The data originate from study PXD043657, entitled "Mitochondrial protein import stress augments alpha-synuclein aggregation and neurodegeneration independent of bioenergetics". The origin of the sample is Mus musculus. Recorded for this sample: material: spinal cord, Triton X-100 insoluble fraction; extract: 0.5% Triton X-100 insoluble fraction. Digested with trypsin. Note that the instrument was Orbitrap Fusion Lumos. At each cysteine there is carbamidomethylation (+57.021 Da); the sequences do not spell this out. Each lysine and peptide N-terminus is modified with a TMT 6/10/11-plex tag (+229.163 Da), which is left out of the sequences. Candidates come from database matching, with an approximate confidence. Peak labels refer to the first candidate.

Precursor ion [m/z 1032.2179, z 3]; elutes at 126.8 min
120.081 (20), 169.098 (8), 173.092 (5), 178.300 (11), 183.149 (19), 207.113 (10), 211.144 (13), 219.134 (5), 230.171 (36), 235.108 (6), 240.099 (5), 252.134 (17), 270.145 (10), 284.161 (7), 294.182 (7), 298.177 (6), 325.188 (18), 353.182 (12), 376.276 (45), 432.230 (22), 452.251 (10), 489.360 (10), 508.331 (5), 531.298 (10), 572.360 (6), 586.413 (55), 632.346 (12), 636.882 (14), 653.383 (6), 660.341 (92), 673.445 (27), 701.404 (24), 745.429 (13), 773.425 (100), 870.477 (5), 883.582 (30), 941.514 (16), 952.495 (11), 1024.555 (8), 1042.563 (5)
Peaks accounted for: y1 376.276, y2 489.360, y3 586.413, y4 673.445, y6 883.582, b2 432.230, b3 531.298, b4 660.341, b5 773.425, b6 870.477, b7 941.514, b8 1042.563, b8-H2O 1024.555, a4 632.346, a5 745.429, internal-PA 169.098, internal-AT 173.092, internal-IP-CO 183.149, internal-FS-CO 207.113, internal-IP 211.144, internal-FS 235.108, internal-PAT-H2O 252.134, internal-PAT 270.145, internal-PLS 298.177, imm F 120.081, tag ion 230.171
Top hit: SDVEIPATVTAFSFEDDSAPLSPLK, probability 99%
Theoretical neutral mass: 3093.6164 Da; Cleavages seen: 12 of 24; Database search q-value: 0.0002; Protein: Gamma-adducin (Add3, Q9QYB5); Residues: 402-426; Organism: Mus musculus; Order taken from the database: S1-D2, V9-A19, P20-L21